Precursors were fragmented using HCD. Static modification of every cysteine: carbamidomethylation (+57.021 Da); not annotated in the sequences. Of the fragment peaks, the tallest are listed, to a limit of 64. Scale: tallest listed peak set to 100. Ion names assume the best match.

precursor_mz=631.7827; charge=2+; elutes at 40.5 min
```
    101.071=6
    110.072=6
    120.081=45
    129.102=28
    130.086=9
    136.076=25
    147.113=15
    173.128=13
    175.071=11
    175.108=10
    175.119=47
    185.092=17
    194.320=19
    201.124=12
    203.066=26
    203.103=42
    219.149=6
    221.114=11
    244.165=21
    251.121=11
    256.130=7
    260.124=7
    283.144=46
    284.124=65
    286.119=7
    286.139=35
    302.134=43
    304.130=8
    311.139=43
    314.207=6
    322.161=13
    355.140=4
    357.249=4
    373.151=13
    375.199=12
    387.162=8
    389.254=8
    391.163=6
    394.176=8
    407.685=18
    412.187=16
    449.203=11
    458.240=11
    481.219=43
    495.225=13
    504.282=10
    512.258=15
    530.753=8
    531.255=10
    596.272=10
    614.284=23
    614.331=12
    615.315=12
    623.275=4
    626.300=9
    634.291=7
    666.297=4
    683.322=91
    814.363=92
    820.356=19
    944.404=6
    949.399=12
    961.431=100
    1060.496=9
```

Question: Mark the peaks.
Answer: {"110.07": "H immonium", "120.08": "F immonium", "175.07": "a2", "175.12": "y1", "203.07": "b2", "284.12": "b3-H2O", "302.13": "b3", "375.20": "y3", "407.69": "y7²⁺", "449.20": "b4", "481.22": "y8²⁺", "512.26": "y4", "530.75": "y9²⁺", "531.26": "y9²⁺ isotope", "623.28": "p-NH3²⁺", "626.30": "y5", "666.30": "y6-NH3", "683.32": "y6", "814.36": "y7", "944.40": "y8-NH3", "961.43": "y8", "1060.50": "y9"}

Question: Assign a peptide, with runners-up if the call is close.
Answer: DSVFMGNHAER (0.99)

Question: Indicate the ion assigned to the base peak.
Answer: m/z 961.431 is y8: the last 8 residues (FMGNHAER), charge 1+.

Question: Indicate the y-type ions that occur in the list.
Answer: y1, y3, y4, y5, y6, y7, y8 and y9.

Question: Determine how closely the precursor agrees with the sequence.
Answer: -0.1 ppm, based on a calculated m/z of 631.7828.

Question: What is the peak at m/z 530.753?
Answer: m/z 530.753 is y9²⁺: the last 9 residues (VFMGNHAER), charge 2+.